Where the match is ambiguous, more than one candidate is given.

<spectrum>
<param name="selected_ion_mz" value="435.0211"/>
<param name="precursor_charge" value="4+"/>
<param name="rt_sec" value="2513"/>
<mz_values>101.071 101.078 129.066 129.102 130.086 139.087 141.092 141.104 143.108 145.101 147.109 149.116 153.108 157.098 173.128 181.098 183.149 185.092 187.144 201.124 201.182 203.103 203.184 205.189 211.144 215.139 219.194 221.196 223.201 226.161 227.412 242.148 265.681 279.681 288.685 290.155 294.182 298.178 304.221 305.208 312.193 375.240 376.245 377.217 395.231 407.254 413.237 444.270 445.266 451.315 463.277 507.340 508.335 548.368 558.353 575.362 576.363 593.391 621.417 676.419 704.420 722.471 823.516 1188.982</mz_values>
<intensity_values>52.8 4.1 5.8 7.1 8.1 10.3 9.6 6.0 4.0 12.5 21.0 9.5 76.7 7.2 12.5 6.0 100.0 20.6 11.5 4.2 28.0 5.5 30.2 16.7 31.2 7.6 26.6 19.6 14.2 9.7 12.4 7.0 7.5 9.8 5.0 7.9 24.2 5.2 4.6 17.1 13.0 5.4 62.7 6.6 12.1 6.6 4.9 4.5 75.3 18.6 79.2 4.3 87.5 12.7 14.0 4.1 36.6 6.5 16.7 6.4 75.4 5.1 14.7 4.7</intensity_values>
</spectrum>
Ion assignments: 451.32 y1 | 226.16 y1 2+ | 508.34 y2 | 621.42 y3 | 722.47 y4 | 823.52 y5 | 376.25 b1 | 463.28 b2 | 576.36 b3 | 704.42 b4 | 445.27 b2-H2O | 558.35 b3-H2O | 548.37 a3 | 676.42 a4 | 173.13 internal SL-CO | 183.15 internal PI-CO | 185.09 internal TT-H2O | 187.14 internal IT-CO | 201.12 internal SL | 203.10 internal TT | 211.14 internal PI | 215.14 internal IT | 242.15 internal LQ | 413.24 internal PITT | 101.07 immonium Q | 305.21 whole tag
Candidate: (+304.21)-ASLQPITTLGK(+304.21) [confident, 99%]
Formula: C64[13C]14H137N19[15N]2O22
Calculated mass: 1736.0657 Da
Error: -6.0 ppm
Intensity explained: 63%
Bonds covered: 9 of 10
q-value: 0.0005
Order not fixed by the main ion series: P5-I6

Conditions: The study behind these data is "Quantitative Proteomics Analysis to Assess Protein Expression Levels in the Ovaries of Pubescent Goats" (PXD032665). Organism(s): Capra hircus. Experimental condition: strain: Anhui white goat; material: ovary; itraq mix: prepubertal and pubertal ovaries. Proteolysis: trypsin. Spectra were acquired on Q Exactive HF.